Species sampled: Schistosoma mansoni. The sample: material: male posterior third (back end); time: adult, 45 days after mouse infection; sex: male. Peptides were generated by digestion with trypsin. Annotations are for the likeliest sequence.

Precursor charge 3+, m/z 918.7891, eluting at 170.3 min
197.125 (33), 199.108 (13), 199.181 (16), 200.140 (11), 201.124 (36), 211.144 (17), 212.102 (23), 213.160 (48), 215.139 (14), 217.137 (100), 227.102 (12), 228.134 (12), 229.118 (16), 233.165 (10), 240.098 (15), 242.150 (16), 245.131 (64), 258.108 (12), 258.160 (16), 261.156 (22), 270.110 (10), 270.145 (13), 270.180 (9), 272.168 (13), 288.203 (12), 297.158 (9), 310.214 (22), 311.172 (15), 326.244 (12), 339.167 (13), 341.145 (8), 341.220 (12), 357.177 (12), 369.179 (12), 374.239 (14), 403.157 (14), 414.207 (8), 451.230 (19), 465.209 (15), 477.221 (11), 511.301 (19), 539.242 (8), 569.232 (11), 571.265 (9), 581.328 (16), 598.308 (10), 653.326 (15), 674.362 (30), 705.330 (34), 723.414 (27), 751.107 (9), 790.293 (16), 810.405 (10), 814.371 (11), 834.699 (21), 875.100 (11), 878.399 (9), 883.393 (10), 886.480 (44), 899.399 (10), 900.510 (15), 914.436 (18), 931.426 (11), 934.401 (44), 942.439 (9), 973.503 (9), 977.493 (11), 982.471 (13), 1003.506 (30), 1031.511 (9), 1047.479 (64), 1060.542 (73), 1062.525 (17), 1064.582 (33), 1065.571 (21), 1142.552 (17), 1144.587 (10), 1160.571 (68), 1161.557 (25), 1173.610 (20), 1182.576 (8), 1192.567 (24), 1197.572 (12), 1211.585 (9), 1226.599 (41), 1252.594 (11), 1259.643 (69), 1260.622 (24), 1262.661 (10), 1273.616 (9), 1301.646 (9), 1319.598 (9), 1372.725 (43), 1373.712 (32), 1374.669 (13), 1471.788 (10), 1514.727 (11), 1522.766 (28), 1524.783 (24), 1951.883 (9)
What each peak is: 217.137 [a2]; 245.131 [b2]; 374.239 [y3]; 511.301 [y4]; 674.362 [y5]; 875.100 [y24(3+)]; 1003.506 [y8]; 1060.542 [y9]; 1173.610 [y10]
Assignment: MILPTGASSFTEAM(+15.99)QIGTEVYHNLK
How sure: 55%
Competing matches: MILP(+15.99)TGASSFTEAMQIGTEVYHNLK (prob. 30%)
Observed mass: 2753.345 Da